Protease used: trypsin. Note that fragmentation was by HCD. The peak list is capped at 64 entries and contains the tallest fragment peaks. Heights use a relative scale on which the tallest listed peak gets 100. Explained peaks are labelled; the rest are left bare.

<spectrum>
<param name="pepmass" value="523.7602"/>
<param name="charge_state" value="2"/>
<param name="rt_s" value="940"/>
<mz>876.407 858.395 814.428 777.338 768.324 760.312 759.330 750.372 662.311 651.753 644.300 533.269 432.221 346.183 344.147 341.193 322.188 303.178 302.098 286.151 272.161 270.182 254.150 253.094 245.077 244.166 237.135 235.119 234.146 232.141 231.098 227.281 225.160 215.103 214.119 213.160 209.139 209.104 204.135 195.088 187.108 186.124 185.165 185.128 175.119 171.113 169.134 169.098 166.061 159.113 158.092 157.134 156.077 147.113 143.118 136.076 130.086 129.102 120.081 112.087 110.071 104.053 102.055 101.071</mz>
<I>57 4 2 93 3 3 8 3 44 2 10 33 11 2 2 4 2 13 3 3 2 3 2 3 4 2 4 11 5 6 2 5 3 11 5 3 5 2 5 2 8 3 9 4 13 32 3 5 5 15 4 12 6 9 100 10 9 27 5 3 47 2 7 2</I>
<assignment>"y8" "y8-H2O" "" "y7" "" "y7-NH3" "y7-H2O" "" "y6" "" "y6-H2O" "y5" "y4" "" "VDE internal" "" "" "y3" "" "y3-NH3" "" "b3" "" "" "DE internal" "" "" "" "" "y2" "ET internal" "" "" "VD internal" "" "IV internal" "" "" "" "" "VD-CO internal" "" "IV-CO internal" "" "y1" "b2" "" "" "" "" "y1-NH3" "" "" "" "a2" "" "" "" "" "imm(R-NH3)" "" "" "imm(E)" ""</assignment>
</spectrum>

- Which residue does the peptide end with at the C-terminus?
  That is arginine (R).

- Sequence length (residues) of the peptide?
  The peptide is 10 residues long.

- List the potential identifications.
  GIVDETEAGR (high)